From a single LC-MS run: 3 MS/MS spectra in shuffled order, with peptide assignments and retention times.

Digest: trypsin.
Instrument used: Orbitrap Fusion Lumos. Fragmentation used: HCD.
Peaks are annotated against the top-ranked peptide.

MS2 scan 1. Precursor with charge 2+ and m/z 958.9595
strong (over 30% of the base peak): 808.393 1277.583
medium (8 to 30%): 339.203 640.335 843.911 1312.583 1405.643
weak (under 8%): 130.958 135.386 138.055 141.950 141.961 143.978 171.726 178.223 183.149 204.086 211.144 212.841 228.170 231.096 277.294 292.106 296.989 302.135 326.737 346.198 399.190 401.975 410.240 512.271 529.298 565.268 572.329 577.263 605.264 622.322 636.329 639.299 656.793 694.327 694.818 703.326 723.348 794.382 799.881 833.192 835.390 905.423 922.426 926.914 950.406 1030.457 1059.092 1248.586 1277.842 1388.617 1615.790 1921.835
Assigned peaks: int(PI-CO) at 183.15 | int(PI) at 211.14 | b2 at 231.10 | b3 at 302.14 | int(PIQ) at 339.20 | b4 at 399.19 | int(APIQ) at 410.24 | b5 at 512.27 | y5 at 565.27 | b6-H2O at 622.32 | y12²⁺ at 639.30 | b6 at 640.34 | y13-H2O²⁺ at 694.33 | y13-NH3²⁺ at 694.82 | y13²⁺ at 703.33 | y7 at 723.35 | y8 at 794.38 | y15-NH3²⁺ at 799.88 | y15²⁺ at 808.39 | y16-NH3²⁺ at 835.39 | y16²⁺ at 843.91 | y9-NH3 at 905.42 | y9 at 922.43 | y12 at 1277.58 | y13-NH3 at 1388.62 | y13 at 1405.64 | y15 at 1615.79
Proposed sequence: TEAPIQPEEQASASMTAR
Chance of being right: 0.99
RT (min): 46.9

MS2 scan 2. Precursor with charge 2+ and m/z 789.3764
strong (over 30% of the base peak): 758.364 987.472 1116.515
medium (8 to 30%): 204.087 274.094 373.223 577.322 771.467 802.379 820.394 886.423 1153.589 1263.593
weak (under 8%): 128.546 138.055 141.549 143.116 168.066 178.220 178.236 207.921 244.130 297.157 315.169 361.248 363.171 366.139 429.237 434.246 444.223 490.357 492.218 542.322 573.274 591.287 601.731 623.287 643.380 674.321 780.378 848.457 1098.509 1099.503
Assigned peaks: b3 at 244.13 | b4-H2O at 297.16 | b4 at 315.17 | int(GSAF) at 363.17 | y3 at 373.22 | b5-H2O at 444.22 | b6-H2O at 573.27 | b6 at 591.29 | y10-H2O²⁺ at 623.29 | b7-H2O at 674.32 | y6 at 758.36 | precursor-H2O²⁺ at 780.38 | b8-H2O at 802.38 | b8 at 820.39 | y7 at 886.42 | y8 at 987.47 | y9-H2O at 1098.51 | y9-NH3 at 1099.50 | y9 at 1116.52 | y10 at 1263.59
Proposed sequence: VGSAFETQPC[+57.0215]QPTR
Chance of being right: 0.99
RT (min): 37.8

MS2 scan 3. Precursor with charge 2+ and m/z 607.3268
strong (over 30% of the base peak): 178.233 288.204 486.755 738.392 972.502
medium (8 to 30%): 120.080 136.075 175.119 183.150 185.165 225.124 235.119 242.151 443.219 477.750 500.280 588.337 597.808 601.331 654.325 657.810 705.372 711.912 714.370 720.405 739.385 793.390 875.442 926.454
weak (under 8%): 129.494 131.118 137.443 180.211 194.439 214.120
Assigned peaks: y1 at 175.12 | b2-NH3 at 225.12 | int(PH) at 235.12 | b2 at 242.15 | y2 at 288.20 | y8-H2O²⁺ at 477.75 | y8²⁺ at 486.76 | y4 at 500.28 | y5 at 601.33 | b6 at 714.37 | y6 at 738.39 | y7 at 875.44 | b8 at 926.45 | y8 at 972.50
Proposed sequence: IQPHHTPDLR
Chance of being right: 0.99
RT (min): 81.8